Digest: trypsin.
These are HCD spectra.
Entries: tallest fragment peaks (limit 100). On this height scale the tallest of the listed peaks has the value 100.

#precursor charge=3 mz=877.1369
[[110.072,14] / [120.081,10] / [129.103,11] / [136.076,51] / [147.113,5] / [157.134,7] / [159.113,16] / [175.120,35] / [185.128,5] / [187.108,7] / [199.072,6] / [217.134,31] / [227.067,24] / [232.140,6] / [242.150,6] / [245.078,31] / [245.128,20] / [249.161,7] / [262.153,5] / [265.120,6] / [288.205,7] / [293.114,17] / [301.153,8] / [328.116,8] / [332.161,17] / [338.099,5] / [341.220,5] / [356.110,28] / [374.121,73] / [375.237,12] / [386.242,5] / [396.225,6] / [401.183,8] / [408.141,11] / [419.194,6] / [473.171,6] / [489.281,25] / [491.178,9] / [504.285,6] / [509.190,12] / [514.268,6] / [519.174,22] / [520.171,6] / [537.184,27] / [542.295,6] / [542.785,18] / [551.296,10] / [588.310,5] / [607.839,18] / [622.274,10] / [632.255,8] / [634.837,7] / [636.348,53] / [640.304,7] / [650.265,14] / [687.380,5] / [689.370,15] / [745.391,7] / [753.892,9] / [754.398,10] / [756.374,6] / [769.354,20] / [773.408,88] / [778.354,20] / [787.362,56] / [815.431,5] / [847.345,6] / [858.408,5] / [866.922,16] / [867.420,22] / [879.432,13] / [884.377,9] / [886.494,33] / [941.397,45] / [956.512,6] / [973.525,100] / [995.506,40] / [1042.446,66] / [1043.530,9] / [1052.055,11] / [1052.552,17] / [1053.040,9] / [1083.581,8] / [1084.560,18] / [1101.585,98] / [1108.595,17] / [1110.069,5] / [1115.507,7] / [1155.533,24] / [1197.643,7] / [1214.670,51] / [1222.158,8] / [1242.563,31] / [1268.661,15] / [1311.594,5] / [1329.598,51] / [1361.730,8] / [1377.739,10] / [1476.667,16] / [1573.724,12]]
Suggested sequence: no reliable match
Neutral mass: 2628.389 Da